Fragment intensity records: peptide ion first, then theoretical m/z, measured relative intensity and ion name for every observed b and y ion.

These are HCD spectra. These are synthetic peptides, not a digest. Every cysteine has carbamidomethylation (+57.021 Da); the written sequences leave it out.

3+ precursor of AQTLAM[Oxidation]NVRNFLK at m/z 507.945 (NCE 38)
```text
147.113 [1000] (y1)
200.103 [960] (b2)
260.197 [410] (y2)
301.151 [190] (b3)
339.208 [30] (y5^2)
445.764 [60] (y7^2)
519.282 [140] (y8^2)
521.308 [80] (y4)
554.800 [500] (y9^2)
611.342 [240] (y10^2)
661.866 [190] (y11^2)
677.409 [250] (y5)
776.478 [200] (y6)
890.521 [550] (y7)
1037.556 [140] (y8)
1108.593 [270] (y9)
```

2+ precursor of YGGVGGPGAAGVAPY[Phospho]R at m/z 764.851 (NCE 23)
```text
175.119 [30] (y1)
221.092 [30] (b2)
278.114 [160] (b3)
377.182 [240] (b4)
418.149 [20] (y2)
434.203 [130] (b5)
491.225 [240] (b6)
515.201 [1000] (y3)
519.742 [190] (y10^2)
548.253 [150] (y11^2)
576.763 [260] (y12^2)
586.238 [1000] (y4)
626.298 [100] (y13^2)
654.808 [230] (y14^2)
683.319 [150] (y15^2)
685.307 [90] (y5)
716.336 [260] (b9)
742.328 [620] (y6)
787.373 [240] (b10)
813.365 [610] (y7)
844.395 [40] (b11)
884.403 [110] (y8)
941.424 [130] (y9)
943.463 [460] (b12)
1014.500 [540] (b13)
1038.477 [690] (y10)
1095.498 [330] (y11)
1152.520 [780] (y12)
1354.583 [30] (b15)
```

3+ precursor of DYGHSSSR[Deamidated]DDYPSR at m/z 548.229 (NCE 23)
```text
175.119 [20] (y1)
180.106 [160] (y3^2)
261.637 [70] (y4^2)
262.151 [40] (y2)
279.098 [80] (b2)
319.151 [10] (y5^2)
359.204 [1000] (y3)
376.664 [40] (y6^2)
446.183 [60] (b8^2)
455.207 [20] (y7^2)
473.178 [30] (b4)
503.697 [30] (b9^2)
522.267 [250] (y4)
560.210 [10] (b5)
561.210 [60] (b10^2)
637.294 [190] (y5)
642.742 [20] (b11^2)
647.242 [40] (b6)
682.795 [60] (y12^2)
734.274 [70] (b7)
752.321 [280] (y6)
1006.386 [10] (b9)
1121.413 [50] (b10)
```

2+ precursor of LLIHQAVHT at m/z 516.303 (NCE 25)
```text
120.066 [130] (y1)
227.175 [610] (b2)
257.124 [340] (y2)
340.259 [60] (b3)
346.677 [550] (y6^2)
356.193 [50] (y3)
403.219 [1000] (y7^2)
427.230 [140] (y4)
456.774 [980] (b8^2)
459.761 [380] (y8^2)
477.318 [210] (b4)
555.289 [340] (y5)
605.377 [110] (b5)
676.414 [110] (b6)
692.347 [790] (y6)
775.482 [600] (b7)
805.432 [530] (y7)
```

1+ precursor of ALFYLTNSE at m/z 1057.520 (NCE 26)
```text
185.128 [50] (b2)
235.092 [80] (y2)
332.197 [700] (b3)
349.135 [120] (y3)
450.183 [200] (y4)
495.260 [1000] (b4)
608.344 [620] (b5)
726.330 [310] (y6)
823.435 [140] (b7)
873.399 [140] (y7)
910.467 [330] (b8)
```

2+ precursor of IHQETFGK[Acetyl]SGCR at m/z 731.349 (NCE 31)
```text
175.119 [60] (y1)
251.150 [1000] (b2)
379.209 [270] (b3)
392.171 [40] (y3)
479.203 [140] (y4)
508.251 [80] (b4)
649.309 [30] (y5)
674.807 [630] (y11^2)
706.330 [250] (y6)
853.398 [200] (y7)
954.446 [320] (y8)
1083.489 [550] (y9)
1211.547 [960] (y10)
```

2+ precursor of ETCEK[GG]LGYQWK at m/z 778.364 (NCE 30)
```text
147.113 [160] (y1)
231.098 [60] (b2)
333.192 [500] (y2)
391.128 [60] (b3)
461.251 [180] (y3)
518.782 [30] (y7^2)
520.171 [20] (b4)
624.314 [160] (y4)
663.319 [220] (y9^2)
681.336 [1000] (y5)
713.843 [70] (y10^2)
762.309 [70] (b5)
794.420 [670] (y6)
875.393 [70] (b6)
1036.557 [310] (y7)
1095.478 [20] (b8)
1165.600 [160] (y8)
1223.536 [30] (b9)
1325.631 [110] (y9)
```

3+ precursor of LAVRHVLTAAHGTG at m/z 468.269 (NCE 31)
```text
177.087 [190] (y2)
185.128 [200] (b2)
289.182 [410] (b5^2)
338.716 [670] (b6^2)
371.167 [380] (y4)
395.258 [180] (b7^2)
440.298 [150] (b4)
442.204 [120] (y5)
445.782 [90] (b8^2)
481.301 [160] (b9^2)
513.242 [200] (y6)
516.819 [200] (b10^2)
560.305 [90] (y11^2)
577.357 [1000] (b5)
609.839 [430] (y12^2)
614.289 [590] (y7)
645.357 [620] (y13^2)
676.425 [410] (b6)
727.373 [330] (y8)
1032.631 [160] (b10)
```

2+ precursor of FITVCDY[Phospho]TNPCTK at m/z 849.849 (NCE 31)
```text
147.113 [70] (y1)
248.160 [60] (y2)
261.160 [740] (b2)
362.207 [560] (b3)
505.244 [1000] (y4)
619.287 [230] (y5)
619.715 [860] (y9^2)
669.249 [180] (y10^2)
719.773 [80] (y11^2)
720.334 [300] (y6)
963.364 [270] (y7)
1078.391 [490] (y8)
1238.422 [920] (y9)
1337.490 [360] (y10)
1438.538 [470] (y11)
```

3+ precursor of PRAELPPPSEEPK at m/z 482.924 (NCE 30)
```text
147.113 [10] (y1)
227.624 [30] (b4^2)
244.166 [160] (y2)
254.161 [20] (b2)
284.166 [80] (b5^2)
332.692 [650] (b6^2)
343.671 [30] (y6^2)
373.208 [10] (y3)
381.219 [70] (b7^2)
392.198 [150] (y7^2)
440.724 [190] (y8^2)
454.241 [310] (b4)
502.251 [20] (y4)
567.325 [1000] (b5)
589.283 [80] (y5)
664.378 [60] (b6)
686.336 [730] (y6)
783.388 [530] (y7)
880.441 [40] (y8)
```